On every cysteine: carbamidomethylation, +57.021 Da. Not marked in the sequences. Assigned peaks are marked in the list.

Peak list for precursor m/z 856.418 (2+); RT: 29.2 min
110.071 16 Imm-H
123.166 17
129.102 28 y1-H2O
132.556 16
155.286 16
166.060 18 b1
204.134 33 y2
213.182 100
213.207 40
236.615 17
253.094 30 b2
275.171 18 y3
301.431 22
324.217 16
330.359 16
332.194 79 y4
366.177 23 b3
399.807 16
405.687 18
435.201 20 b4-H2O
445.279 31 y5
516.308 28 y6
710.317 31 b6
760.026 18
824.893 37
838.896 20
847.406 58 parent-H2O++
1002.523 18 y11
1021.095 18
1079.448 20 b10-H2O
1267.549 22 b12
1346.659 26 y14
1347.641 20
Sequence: (fo)-HSLSQEENGSVAIGAGK
Confidence: 0.75
Other candidates: HS(fo)LSQEENGSVAIGAGK, 0.10
Too few site-determining ions to place the modification firmly.

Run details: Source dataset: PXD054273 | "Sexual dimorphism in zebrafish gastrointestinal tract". Sample organism: Danio rerio. Experimental condition: material: gastrointestinal tract. Proteolysis was carried out with trypsin. Mass spectrometer: Q Exactive HF. Fragmentation method: HCD.